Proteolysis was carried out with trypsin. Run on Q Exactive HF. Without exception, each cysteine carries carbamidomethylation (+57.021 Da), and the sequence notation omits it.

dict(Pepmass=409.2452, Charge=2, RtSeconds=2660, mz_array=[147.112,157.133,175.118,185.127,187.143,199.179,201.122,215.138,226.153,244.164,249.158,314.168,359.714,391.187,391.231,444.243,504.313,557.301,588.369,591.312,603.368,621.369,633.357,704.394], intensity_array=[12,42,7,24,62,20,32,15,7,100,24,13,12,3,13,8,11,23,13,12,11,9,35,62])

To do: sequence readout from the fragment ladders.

The precursor ion (m/z 409.2452, charge 2+) has a neutral mass of 816.476 Da.

y fragments, read from the C-terminus, starting with one water and one proton (19.018):
y1 147.112: +128.094 = K
y2 244.164: +97.052 = P
y3 391.231: +147.067 = F
y4 504.313: +113.082 = L/I
y5 633.357: +129.044 = E
y6 704.394: +71.037 = A
Spacing between the final y ion and MH+: 113.09 = L/I

Reading from the N-terminal end, the b series starts at a proton (1.007):
b2 185.127: +184.120 = maybe A + L/I; order not shown
b3 314.168: +129.041 = E

Match = LAELFPK, mass (calc.) = 816.475 Da. These steps cannot tell L from I.

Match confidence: very high, 99%
Annotated peaks: y1 147.112, y2 244.164, y3 391.231, y4 504.313, y5 633.357, y6 704.394, b2 185.127, b3 314.168, y2-18 226.153, a2 157.133